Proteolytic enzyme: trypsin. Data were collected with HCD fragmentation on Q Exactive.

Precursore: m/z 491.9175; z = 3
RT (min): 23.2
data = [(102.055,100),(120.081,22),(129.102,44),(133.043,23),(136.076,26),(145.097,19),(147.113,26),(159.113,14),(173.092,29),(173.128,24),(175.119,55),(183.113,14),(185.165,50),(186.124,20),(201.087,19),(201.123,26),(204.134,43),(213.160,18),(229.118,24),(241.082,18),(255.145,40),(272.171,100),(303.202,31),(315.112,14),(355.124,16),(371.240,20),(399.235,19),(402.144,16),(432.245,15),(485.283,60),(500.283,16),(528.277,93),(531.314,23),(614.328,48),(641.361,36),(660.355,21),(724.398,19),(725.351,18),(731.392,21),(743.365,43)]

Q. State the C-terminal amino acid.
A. R (arginine).

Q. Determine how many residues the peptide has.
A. 13 residues in total.

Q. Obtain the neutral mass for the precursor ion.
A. 1472.731 Da, i.e. (m/z − 1.00728) × 3.

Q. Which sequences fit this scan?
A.
  VIC(+57.02)TASVEENVPR (very high, 99%)

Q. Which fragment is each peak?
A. 102.06: E immonium, 133.04: C(cam) immonium, 175.12: y1+, 185.17: a2+, 186.12: y3++, 213.16: b2+, 255.15: y2-NH3+, 272.17: y2+, 371.24: y3+, 485.28: y4+, 614.33: y5+, 725.35: y6-H2O+, 743.37: y6+
Likely also present: RIEEITAEVEVGK (3+), giving 147.11: y1+, 204.13: y2+, 303.20: y3+, 399.24: b3+, 432.25: y4+, 528.28: b4+, 531.31: y5+, 641.36: b5+, 660.36: y6+, 731.39: y7+